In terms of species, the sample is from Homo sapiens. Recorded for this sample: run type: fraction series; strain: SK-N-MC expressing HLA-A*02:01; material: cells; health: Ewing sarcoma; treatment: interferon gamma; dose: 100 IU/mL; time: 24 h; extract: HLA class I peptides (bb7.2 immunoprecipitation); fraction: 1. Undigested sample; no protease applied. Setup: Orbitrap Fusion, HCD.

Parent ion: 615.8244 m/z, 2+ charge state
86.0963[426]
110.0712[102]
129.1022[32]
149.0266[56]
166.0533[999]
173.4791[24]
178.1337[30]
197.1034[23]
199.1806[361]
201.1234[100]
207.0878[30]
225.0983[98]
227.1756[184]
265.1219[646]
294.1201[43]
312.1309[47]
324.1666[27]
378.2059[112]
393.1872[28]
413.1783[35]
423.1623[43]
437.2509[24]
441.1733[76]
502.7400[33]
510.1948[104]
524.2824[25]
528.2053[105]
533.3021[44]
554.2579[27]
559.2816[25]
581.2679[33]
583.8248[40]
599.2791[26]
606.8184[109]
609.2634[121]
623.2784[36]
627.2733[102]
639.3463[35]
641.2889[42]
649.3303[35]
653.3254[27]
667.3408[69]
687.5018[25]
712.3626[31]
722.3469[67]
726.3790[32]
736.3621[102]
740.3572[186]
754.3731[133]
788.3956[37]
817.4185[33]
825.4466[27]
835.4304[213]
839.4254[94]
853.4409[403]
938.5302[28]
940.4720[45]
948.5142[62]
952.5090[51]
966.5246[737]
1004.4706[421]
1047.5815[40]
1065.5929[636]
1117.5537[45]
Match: ILSESHSVIVM(ox)
Match probability: 95%
Modified residues: oxidation on M11
Molecular formula: C53H91N13O18S
Calculated mass: 1229.6326 Da
Protein match: Pro-neuregulin-1, membrane-bound isoform (NRG1, Q02297)
Taxon: Homo sapiens
Measured neutral mass: 1229.634 Da
Order not fixed by the main ion series: S3-E4, S5-H6
Identified fragments: 86.10 [L/I immonium], 110.07 [H immonium], 166.05 [y1], 197.10 [internal SH-CO], 199.18 [a2], 201.12 [y2-CH4SO], 207.09 [internal SH-H2O], 225.10 [internal SH], 227.18 [b2], 265.12 [y2], 294.12 [internal SHS-H2O], 312.13 [internal SHS], 324.17 [internal HSV], 378.21 [y3], 437.25 [internal HSVI], 441.17 [internal SESH], 502.74 [y9++], 533.30 [b10++], 559.28 [y10++], 583.82 [precursor-CH4SO++], 606.82 [precursor-H2O++], 639.35 [a6], 649.33 [b6-H2O], 667.34 [b6], 726.38 [a7], 736.36 [b7-H2O], 754.37 [b7], 788.40 [y7], 825.45 [a8], 835.43 [b8-H2O], 853.44 [b8], 938.53 [a9], 940.47 [y9-CH4SO], 948.51 [b9-H2O], 966.52 [b9], 1004.47 [y9], 1047.58 [b10-H2O], 1065.59 [b10], 1117.55 [y10]